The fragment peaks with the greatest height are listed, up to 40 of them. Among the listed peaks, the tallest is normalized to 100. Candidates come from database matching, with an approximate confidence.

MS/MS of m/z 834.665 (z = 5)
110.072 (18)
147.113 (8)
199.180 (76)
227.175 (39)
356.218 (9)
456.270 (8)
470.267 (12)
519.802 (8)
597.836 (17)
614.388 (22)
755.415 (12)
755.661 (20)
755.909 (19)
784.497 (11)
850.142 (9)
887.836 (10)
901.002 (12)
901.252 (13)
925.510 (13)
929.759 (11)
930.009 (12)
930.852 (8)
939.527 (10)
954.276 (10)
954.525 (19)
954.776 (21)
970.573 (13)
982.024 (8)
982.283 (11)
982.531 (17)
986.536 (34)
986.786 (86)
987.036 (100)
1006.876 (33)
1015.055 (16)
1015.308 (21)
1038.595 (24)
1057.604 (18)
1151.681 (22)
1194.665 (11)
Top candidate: LLEVDNRVVLPMELPIRMLISSEDVLHSWAVPSLGLK (confidence 0.90)
Formula: C189H314N48O53S2 | Monoisotopic mass: 4168.2792 Da | Bonds covered: 14 of 36 | Neutral mass: 4168.289 Da | Order not shown by the fragments: V4-V8, P11-M12, P15-L26, A30-V31, P32-L36
Peaks accounted for:
imm. H 110.07
y1 147.11
a2 199.18
b2 227.18
b3 356.22
b8(2+) 470.27
b9(2+) 519.80
y11(2+) 597.84
y6 614.39
y8 784.50
y23(3+) 850.14
y24(3+) 887.84
y25(3+) 930.85
b8 939.53
y9 970.57
y27(3+) 1006.88
b9 1038.60
y10 1057.60
b10 1151.68
y11 1194.67

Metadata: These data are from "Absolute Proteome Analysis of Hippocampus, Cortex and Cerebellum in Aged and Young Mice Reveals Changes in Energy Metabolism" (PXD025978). The sample derives from Mus musculus. Recorded for this sample: strain: C57BL/10J; extract: SDS lysate, MED FASP LysC and trypsin digest. The digesting enzyme was trypsin. Setup: Q Exactive HF, HCD.